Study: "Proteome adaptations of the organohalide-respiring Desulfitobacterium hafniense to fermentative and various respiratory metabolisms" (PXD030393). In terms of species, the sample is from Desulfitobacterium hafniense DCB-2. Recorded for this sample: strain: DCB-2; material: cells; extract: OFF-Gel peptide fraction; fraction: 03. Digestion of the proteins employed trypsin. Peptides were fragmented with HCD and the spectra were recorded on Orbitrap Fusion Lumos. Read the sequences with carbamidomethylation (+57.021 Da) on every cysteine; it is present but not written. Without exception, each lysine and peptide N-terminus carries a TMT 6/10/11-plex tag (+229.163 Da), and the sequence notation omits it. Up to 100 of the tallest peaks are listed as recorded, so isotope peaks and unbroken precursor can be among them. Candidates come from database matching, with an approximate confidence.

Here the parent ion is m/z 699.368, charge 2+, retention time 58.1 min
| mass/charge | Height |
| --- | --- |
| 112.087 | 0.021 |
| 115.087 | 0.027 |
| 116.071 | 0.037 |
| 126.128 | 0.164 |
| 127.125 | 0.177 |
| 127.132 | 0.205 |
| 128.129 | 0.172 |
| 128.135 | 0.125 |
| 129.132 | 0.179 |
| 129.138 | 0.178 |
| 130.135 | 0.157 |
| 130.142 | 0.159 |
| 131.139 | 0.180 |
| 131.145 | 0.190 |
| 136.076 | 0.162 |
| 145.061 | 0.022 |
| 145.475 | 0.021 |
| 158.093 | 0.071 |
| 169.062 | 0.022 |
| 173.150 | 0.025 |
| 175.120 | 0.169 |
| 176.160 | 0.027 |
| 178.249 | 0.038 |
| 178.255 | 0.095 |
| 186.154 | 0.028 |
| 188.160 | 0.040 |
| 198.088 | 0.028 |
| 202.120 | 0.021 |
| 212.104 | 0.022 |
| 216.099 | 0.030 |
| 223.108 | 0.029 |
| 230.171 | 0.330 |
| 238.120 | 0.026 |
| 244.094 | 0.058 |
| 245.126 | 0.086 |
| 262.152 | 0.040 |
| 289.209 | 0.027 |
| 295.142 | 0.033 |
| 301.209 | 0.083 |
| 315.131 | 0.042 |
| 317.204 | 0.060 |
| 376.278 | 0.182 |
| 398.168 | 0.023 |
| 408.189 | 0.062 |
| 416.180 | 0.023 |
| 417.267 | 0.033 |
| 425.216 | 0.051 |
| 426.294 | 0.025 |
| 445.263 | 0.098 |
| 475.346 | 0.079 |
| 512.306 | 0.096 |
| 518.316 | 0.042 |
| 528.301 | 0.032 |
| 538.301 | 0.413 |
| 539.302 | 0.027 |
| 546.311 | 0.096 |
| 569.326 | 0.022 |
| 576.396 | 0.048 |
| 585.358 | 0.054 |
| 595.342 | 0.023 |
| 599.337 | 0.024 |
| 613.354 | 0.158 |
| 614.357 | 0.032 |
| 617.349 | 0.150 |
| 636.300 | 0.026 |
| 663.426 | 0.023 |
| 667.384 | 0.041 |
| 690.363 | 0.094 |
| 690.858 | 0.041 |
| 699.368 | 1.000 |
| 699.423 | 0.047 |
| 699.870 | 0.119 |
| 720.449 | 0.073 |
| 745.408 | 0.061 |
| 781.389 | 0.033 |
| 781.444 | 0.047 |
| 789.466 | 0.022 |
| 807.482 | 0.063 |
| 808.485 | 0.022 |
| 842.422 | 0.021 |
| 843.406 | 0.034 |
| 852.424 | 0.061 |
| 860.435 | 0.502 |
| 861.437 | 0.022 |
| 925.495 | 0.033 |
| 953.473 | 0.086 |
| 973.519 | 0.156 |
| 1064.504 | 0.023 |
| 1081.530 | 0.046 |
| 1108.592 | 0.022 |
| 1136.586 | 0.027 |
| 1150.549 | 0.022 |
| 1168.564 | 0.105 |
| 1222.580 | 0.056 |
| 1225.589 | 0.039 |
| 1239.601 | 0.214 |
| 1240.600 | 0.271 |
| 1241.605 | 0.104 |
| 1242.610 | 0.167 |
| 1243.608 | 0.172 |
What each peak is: 175.120 y1, 262.152 y2, 425.216 y3, 538.301 y4, 781.389 y6, 852.424 y7, 953.473 y8, 1081.530 y9, 317.204 b1, 445.263 b2, 546.311 b3, 617.349 b4, 745.408 b5, 860.435 b6, 973.519 b7, 1136.586 b8, 158.093 y1-NH3, 245.126 y2-NH3, 408.189 y3-NH3, 636.300 y5-NH3, 1064.504 y9-NH3, 528.301 b3-H2O, 599.337 b4-H2O, 842.422 b6-H2O, 843.406 b6-NH3, 289.209 a1, 417.267 a2, 518.316 a3, 1108.592 a8, 690.363 parent-H2O^2, 699.368 parent^2, 216.099 int. QD-CO, 244.094 int. QD, 315.131 int. AQD, 416.180 int. TAQD, 112.087 immonium R-NH3, 136.076 immonium Y, 230.171 whole tag, 126.128 reporter ion, 127.125 reporter ion, 127.132 reporter ion, 128.129 reporter ion, 128.135 reporter ion, 129.132 reporter ion, 129.138 reporter ion, 130.135 reporter ion, 130.142 reporter ion, 131.139 reporter ion, 131.145 reporter ion, 539.302 y4 iso1, 699.870 parent^2 iso1, 861.437 b6 iso1
Peptide: SQTAQDLYSR
Est. probability: 0.99
Alternatives: -
Theoretical neutral mass: 1396.7149 Da; Matched intensity: 69%; Cleavages seen: 9 of 9; Protein: Lipolytic protein G-D-S-L family (Dhaf_4411, B8FVL4); Residues: 94-103; Protein's organism: Desulfitobacterium hafniense; Stretches of unproven order: none